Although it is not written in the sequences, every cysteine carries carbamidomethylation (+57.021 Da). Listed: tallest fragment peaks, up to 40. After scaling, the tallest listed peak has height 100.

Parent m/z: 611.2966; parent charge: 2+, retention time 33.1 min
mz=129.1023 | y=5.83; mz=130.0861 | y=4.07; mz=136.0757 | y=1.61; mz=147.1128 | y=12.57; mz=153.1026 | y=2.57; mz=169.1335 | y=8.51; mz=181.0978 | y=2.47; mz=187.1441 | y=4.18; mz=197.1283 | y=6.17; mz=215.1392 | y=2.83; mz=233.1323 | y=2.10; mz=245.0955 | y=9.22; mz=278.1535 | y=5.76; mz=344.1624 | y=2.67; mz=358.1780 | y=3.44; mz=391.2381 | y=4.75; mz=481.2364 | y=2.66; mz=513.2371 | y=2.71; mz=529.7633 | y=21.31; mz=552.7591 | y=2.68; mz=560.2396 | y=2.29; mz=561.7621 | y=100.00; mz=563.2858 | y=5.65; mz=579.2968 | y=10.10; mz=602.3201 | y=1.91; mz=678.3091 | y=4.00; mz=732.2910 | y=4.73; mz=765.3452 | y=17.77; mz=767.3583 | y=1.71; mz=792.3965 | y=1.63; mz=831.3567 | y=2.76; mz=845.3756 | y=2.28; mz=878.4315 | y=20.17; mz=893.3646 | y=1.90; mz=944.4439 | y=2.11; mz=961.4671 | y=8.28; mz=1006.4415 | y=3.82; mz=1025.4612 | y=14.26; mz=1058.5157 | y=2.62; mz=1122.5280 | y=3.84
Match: VPM[+15.9949]LSDGDLMK (near certain, 99%)
Chemical formula: C51H88N12O18S2
Precursor mass error: +0.5 ppm
Explained intensity: 90%
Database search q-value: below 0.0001
From protein: Dehydrogenase/reductase 9 (DHRS9, A0A2U9AVC4)
Location: 254-264
Taxon: Scophthalmus maximus
Order taken from the database: G7-D8
Assignments:
mz=129.1023 | y=5.83 | assignment=y1-H2O; mz=130.0861 | y=4.07 | assignment=y1-NH3; mz=136.0757 | y=1.61 | assignment=?; mz=147.1128 | y=12.57 | assignment=y1; mz=153.1026 | y=2.57 | assignment=?; mz=169.1335 | y=8.51 | assignment=a2; mz=181.0978 | y=2.47 | assignment=?; mz=187.1441 | y=4.18 | assignment=?; mz=197.1283 | y=6.17 | assignment=b2; mz=215.1392 | y=2.83 | assignment=?; mz=233.1323 | y=2.10 | assignment=?; mz=245.0955 | y=9.22 | assignment=int PM[+15.9949]; mz=278.1535 | y=5.76 | assignment=y2; mz=344.1624 | y=2.67 | assignment=b3; mz=358.1780 | y=3.44 | assignment=int PM[+15.9949]L; mz=391.2381 | y=4.75 | assignment=y3; mz=481.2364 | y=2.66 | assignment=y9-CH4SO++; mz=513.2371 | y=2.71 | assignment=y9++; mz=529.7633 | y=21.31 | assignment=y10-CH4SO++; mz=552.7591 | y=2.68 | assignment=y10-H2O++; mz=560.2396 | y=2.29 | assignment=int PM[+15.9949]LSD; mz=561.7621 | y=100.00 | assignment=y10++; mz=563.2858 | y=5.65 | assignment=y5; mz=579.2968 | y=10.10 | assignment=precursor-CH4SO++; mz=602.3201 | y=1.91 | assignment=?; mz=678.3091 | y=4.00 | assignment=y6; mz=732.2910 | y=4.73 | assignment=?; mz=765.3452 | y=17.77 | assignment=y7; mz=767.3583 | y=1.71 | assignment=b8-CH4SO; mz=792.3965 | y=1.63 | assignment=?; mz=831.3567 | y=2.76 | assignment=b8; mz=845.3756 | y=2.28 | assignment=?; mz=878.4315 | y=20.17 | assignment=y8; mz=893.3646 | y=1.90 | assignment=?; mz=944.4439 | y=2.11 | assignment=b9; mz=961.4671 | y=8.28 | assignment=y9-CH4SO; mz=1006.4415 | y=3.82 | assignment=?; mz=1025.4612 | y=14.26 | assignment=y9; mz=1058.5157 | y=2.62 | assignment=y10-CH4SO; mz=1122.5280 | y=3.84 | assignment=y10

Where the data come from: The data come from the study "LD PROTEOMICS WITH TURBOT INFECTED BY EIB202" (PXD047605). Sample origin: Scophthalmus maximus. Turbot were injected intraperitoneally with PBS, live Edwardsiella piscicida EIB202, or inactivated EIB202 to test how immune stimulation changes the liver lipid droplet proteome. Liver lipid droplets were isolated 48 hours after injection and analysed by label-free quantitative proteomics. Recorded for this sample: material: liver lipid droplets; time: 48 hours post-injection; treatment: PBS injection (control). Proteins were subjected to digestion with trypsin. Spectra were recorded on Q Exactive HF using HCD fragmentation.